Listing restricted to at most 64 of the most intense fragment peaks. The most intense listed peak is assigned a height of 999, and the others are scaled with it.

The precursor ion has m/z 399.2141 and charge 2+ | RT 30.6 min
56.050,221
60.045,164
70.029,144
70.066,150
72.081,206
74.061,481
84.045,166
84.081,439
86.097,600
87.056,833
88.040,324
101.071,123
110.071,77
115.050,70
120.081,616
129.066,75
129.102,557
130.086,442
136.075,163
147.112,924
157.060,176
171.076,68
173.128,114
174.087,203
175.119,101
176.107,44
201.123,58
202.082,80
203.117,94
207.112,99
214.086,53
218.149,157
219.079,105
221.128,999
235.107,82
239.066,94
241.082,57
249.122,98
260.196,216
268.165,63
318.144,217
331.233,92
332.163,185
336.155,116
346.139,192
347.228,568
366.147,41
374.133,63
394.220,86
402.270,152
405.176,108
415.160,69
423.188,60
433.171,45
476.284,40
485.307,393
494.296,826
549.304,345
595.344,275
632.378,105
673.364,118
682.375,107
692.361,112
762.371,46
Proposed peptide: TFM[+15.9949]ALAK (95%)
PTMs: oxidation on M3 | Precursor mass error: -2.1 ppm | Matched intensity: 47% | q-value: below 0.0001 | Residues the ladder does not order: T1-F2
Assignments: y1 147.11, y2 218.15, y3 331.23, y4 402.27, y5 549.30, b2 249.12, y1-H2O 129.10, y1-NH3 130.09, y2-NH3 201.12, y5-CH4SO 485.31, y6-CH4SO 632.38, a1 74.06, a2 221.13, internal M[+15.9949]AL 332.16, internal FM[+15.9949]A 366.15, Imm-K-NH3 84.08, Imm-L/I 86.10, Imm-F 120.08
Likely co-fragmented peptide: NSTFSIK [z=2] - b2 202.08, y2 260.20, y3 347.23, y4 494.30, y5 595.34, y6 682.38

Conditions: The sample derives from Schistosoma mansoni. Recorded for this sample: material: esophageal fragment of adult worm; time: adult, 45 days after mouse infection. Digestion: trypsin. The experiment used Q Exactive HF as its mass spectrometer.